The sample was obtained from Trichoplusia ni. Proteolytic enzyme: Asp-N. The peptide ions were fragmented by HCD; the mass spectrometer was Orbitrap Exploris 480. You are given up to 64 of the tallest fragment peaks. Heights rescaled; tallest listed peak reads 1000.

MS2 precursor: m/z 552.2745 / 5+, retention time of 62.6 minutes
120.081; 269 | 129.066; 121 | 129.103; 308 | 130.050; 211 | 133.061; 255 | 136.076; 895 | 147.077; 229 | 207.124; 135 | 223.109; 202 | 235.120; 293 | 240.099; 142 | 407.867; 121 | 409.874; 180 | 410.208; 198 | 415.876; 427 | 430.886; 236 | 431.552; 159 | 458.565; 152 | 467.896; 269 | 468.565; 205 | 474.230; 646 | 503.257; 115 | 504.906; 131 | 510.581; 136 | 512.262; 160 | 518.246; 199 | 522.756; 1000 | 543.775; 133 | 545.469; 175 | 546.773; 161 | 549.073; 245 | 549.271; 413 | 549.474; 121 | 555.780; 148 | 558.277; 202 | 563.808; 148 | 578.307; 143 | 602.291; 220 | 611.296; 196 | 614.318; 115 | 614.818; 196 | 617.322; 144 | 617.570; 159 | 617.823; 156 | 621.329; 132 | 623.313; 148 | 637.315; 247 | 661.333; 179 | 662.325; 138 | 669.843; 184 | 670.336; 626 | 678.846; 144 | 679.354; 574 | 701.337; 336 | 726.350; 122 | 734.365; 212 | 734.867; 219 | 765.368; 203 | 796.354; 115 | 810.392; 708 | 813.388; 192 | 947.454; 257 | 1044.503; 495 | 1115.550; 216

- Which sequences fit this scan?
  DC(cam)HGRGLKVSYQQIAPHMTRQFQ
Chance of being right: 99%
Competing matches: none

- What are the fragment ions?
  120.081: immonium F, 129.066: y1-H2O+, 130.050: y1-NH3+, 136.076: immonium Y, 147.077: y1+, 207.124: int. PH-CO, 235.120: int. PH, 467.896: b12+++, 474.230: y7++, 503.257: b9-H2O++, 510.581: b13+++, 512.262: b9++, 522.756: y8++, 546.773: b10-H2O++, 549.271: y9-H2O++, 555.780: b10++, 558.277: y9++, 578.307: y4+, 614.818: y10++, 623.313: int. PHMTR, 637.315: b11++, 662.325: y5-NH3+, 669.843: y11-H2O++, 670.336: y11-NH3++, 678.846: y11++, 679.354: y5+, 701.337: b12++, 734.365: y12-NH3++, 734.867: y12-NH3++ isotope, 765.368: b13++, 796.354: b7+, 810.392: y6+, 813.388: b14-NH3++, 947.454: y7+, 1044.503: y8+, 1115.550: y9+